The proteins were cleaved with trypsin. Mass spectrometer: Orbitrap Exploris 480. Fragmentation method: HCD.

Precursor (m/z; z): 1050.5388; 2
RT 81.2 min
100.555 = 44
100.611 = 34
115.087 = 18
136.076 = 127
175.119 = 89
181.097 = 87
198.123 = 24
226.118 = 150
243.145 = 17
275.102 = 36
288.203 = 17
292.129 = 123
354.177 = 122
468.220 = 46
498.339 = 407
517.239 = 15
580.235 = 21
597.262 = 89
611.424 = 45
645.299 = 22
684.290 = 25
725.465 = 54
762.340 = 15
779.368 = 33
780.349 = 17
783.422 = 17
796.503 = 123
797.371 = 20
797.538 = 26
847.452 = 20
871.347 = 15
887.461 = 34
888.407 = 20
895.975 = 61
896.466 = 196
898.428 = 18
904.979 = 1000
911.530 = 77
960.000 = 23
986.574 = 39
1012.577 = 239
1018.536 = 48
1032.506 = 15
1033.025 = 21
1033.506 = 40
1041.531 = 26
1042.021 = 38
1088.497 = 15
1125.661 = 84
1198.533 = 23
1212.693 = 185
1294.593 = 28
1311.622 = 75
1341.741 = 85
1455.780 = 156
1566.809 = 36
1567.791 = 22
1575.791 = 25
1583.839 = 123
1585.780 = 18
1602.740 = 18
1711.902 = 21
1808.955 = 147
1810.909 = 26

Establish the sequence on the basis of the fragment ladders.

Precursor neutral mass is 2099.063 Da (m/z 1050.5388, charge state 2+).

y ions: C-terminus first, starting mass water plus a proton (19.018):
y1 175.119: +156.101 = R
y2 288.203: +113.084 = L/I
y4 498.339: +210.136 = a gap consistent with L/I + P
y5 611.424: +113.085 = L/I
y6 725.465: +114.041 = N
y7 796.503: +71.038 = A
y8 911.530: +115.027 = D
y9 1012.577: +101.047 = T
y10 1125.661: +113.084 = L/I
y11 1212.693: +87.032 = S
y12 1341.741: +129.048 = E
y13 1455.780: +114.039 = N
y14 1583.839: +128.059 = Q
y15 1711.902: +128.063 = Q
y16 1808.955: +97.053 = P
Subtract the last y ion from the whole peptide (MH+): 291.12 = a gap consistent with Q + Y

Start at 1.007 (a proton) and follow the b series from the N-terminus:
b2 292.129: +291.122 = a gap consistent with Q + Y
b4 517.239: +225.110 = a gap consistent with P + Q
b5 645.299: +128.060 = Q
b 1088.497: +443.198 = a stretch that the mass alone does not identify
b 1602.740: +514.243 = a stretch that the mass alone does not identify

Result: <291.122>PQQNESLTDANL<210.136>LR, incomplete where a mass is shown. L is written for L/I.

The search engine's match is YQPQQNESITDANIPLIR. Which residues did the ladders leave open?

291.122 Da is YQ, whose residues add up to 291.122.
210.136 Da is PL, whose residues add up to 210.137.
Its calculated mass is 2099.065 Da, and the precursor gives 2099.063.

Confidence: very strong, 99%
Peak identities: y16^2 (904.979) | y4 (498.339) | y9 (1012.577) | y16-NH3^2 (896.466) | y11 (1212.693) | y13 (1455.780) | int QP (226.118) | y16 (1808.955) | Imm-Y (136.076) | b2 (292.129) | y14 (1583.839) | y7 (796.503) | int QPQ (354.177) | int PQQNE (597.262) | y1 (175.119) | y12 (1341.741) | y10 (1125.661) | y8 (911.530) | y16-H2O^2 (895.975) | y6 (725.465) | int PQQN (468.220) | y5 (611.424) | prec-NH3^2 (1042.021) | b2-NH3 (275.102) | y14-NH3 (1566.809) | prec-H2O^2 (1041.531) | int PQQNES (684.290) | int QP-CO (198.123) | y17-H2O^2 (960.000) | b5 (645.299) | y15 (1711.902) | y15-H2O^2 (847.452) | b14 (1602.740) | y14-H2O^2 (783.422) | y2 (288.203) | b4 (517.239) | b9 (1088.497)